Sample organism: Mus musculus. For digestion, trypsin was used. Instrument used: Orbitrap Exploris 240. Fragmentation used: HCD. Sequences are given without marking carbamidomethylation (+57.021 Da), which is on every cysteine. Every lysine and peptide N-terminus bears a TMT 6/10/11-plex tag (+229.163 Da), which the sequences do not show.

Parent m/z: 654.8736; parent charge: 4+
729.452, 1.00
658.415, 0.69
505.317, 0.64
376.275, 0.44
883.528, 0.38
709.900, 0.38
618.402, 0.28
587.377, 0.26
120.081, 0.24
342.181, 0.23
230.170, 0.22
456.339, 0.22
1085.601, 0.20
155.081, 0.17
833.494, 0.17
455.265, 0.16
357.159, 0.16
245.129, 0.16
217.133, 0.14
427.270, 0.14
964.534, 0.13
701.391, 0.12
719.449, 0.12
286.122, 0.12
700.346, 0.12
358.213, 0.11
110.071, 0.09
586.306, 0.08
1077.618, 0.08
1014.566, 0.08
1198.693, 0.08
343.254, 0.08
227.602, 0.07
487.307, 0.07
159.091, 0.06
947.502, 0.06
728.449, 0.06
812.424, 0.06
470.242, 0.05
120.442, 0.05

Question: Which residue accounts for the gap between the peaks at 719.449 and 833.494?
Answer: The gap amounts to 114.045; the matching residue is asparagine (N) at residue mass 114.043.

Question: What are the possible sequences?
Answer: ILMAAPGMAIPPFIMNTLEK 99%

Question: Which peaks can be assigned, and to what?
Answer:
120.081: Imm-F
155.081: int(PG)
217.133: int(PF-CO)
230.170: tag ion
245.129: int(PF)
286.122: int(PGM)
342.181: int(PPF)
343.254: b1
357.159: int(APGM)
358.213: int(PFI)
376.275: y1
455.265: int(IPPF)
456.339: b2
470.242: int(PGMAI)
487.307: y2-H2O
505.317: y2
586.306: int(PPFIM)
587.377: b3
618.402: y3
658.415: b4
700.346: int(PPFIMN)
701.391: y10-NH3^2
709.900: y10^2
719.449: y4
729.452: b5
833.494: y5
883.528: b7
947.502: y6-NH3
964.534: y6
1014.566: b8
1077.618: y7
1085.601: b9
1198.693: b10

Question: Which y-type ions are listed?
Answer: y1, y2, y3, y4, y5, y6, y7 and y10.

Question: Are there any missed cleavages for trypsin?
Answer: No missed sites.

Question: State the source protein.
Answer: Sideroflexin-1 (Sfxn1, Q99JR1), residues 234 to 253.